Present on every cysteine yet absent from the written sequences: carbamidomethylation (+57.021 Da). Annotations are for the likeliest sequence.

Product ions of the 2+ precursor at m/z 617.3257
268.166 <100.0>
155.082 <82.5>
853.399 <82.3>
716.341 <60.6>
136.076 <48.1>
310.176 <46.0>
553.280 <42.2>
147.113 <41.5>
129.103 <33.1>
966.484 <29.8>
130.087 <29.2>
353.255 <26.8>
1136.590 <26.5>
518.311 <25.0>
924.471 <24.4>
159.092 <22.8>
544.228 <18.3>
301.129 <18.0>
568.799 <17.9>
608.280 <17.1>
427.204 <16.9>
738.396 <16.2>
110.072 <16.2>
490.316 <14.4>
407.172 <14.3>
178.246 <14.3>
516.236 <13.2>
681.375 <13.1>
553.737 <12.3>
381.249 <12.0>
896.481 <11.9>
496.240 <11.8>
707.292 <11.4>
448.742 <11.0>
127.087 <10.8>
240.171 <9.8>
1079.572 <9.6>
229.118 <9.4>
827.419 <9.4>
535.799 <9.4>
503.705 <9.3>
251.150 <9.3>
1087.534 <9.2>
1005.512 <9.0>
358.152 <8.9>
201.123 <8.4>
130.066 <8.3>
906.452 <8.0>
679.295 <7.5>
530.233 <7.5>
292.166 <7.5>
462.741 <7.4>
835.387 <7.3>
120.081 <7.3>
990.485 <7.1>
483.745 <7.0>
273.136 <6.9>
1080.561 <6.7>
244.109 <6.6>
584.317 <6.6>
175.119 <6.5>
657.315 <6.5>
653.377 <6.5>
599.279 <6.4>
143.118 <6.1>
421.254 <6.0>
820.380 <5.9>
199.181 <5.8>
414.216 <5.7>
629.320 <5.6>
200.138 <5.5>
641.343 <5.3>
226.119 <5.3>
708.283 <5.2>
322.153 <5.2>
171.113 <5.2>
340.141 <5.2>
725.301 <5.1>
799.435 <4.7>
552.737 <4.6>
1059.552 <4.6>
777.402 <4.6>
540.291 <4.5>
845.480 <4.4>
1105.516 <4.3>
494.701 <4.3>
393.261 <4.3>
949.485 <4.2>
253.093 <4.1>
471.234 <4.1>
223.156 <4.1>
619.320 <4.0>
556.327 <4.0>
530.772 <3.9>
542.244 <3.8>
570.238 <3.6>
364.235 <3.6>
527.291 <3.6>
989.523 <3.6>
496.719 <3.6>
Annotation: 110.072 imm H, 127.087 a2, 129.103 y1-H2O, 130.087 y1-NH3, 136.076 imm Y, 143.118 internal GL-CO, 147.113 y1, 155.082 b2, 159.092 imm W, 171.113 internal GL, 223.156 internal IH-CO, 240.171 a3, 244.109 internal GW, 251.150 internal IH, 268.166 b3, 273.136 internal HY-CO, 292.166 y2-H2O, 301.129 internal HY, 310.176 y2, 353.255 a4, 358.152 internal HYG, 364.235 internal LIH, 381.249 b4, 407.172 internal YGW, 414.216 internal IHY, 421.254 internal GLIH, 427.204 y6 2+, 462.741 b8 2+, 471.234 internal IHYG, 483.745 y7 2+, 490.316 a5, 518.311 b5, 540.291 y8 2+, 544.228 internal HYGW, 553.280 y4, 568.799 y9 2+, 570.238 internal YGWY, 653.377 a6, 681.375 b6, 716.341 y5, 738.396 b7, 853.399 y6, 896.481 a8, 924.471 b8, 966.484 y7, 1079.572 y8, 1087.534 b9, 1136.590 y9
Ranking:
- PGLIHYGWYK, 0.99
Modifications: none | Formula: C62H84N14O13 | Calculated mass: 1232.6342 Da | Intensity explained: 74% | Bond coverage: 9 of 9 | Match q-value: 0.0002 | Neutral mass: 1232.637 Da | Specificity: one end was not made by the enzyme | Order not shown by the fragments: none

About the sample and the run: This sample is of Moorella thermoacetica ATCC 39073 origin. Recorded for this sample: strain: ATCC 39073. Protease used: trypsin. These are HCD spectra acquired on Orbitrap Fusion Lumos.